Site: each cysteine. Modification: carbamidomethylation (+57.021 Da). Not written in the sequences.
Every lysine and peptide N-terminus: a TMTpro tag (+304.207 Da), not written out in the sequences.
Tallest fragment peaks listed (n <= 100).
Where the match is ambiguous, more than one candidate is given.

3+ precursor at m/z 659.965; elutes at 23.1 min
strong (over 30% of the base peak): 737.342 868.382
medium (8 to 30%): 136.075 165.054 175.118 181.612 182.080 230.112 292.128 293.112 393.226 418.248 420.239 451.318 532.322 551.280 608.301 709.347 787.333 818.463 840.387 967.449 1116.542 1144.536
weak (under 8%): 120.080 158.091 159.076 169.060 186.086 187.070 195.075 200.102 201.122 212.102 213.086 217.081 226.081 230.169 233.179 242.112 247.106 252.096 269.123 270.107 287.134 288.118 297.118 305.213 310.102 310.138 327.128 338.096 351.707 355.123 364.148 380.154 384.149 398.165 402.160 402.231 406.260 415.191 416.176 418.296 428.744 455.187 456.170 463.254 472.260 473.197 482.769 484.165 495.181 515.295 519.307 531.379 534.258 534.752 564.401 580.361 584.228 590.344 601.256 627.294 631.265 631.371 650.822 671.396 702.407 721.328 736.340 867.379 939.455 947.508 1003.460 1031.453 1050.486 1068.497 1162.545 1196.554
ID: DMGEMVTQGQTDAQY
ID confidence: high, 99%
Close rivals: none found
Monoisotopic mass: 1976.8780 Da | Share of listed intensity explained: 47% | Bond coverage: 10 of 14 | Protein: Spectrin beta chain, non-erythrocytic 1 (SPTBN1, Q01082) | Protein positions: 1123-1137 | Cleavage: one end was not made by the enzyme
Identified fragments: y1 at 182.080 | y2 at 310.138 | b1 at 420.239 | b2 at 551.280 | b3 at 608.301 | b4 at 737.342 | b5 at 868.382 | b6 at 967.449 | b7 at 1068.497 | b8 at 1196.554 | y2-H2O at 292.128 | y2-NH3 at 293.112 | y3-NH3 at 364.148 | b7-H2O at 1050.486 | a4 at 709.347 | a5 at 840.387 | a6 at 939.455 | TQG-H2O internal at 269.123 | TDA-H2O internal at 270.107 | TQG internal at 287.134 | TDA internal at 288.118 | GQTD internal at 402.160 | TQGQ internal at 415.191 | QTDA internal at 416.176 | imm Y at 136.075 | intact tag at 305.213

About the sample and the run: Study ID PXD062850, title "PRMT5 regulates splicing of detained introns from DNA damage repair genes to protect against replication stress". The sample material stems from Homo sapiens. Sample conditions: material: Merkel cell carcinoma cells. Proteins were cut into peptides with trypsin. Instrument: Orbitrap Eclipse, HCD.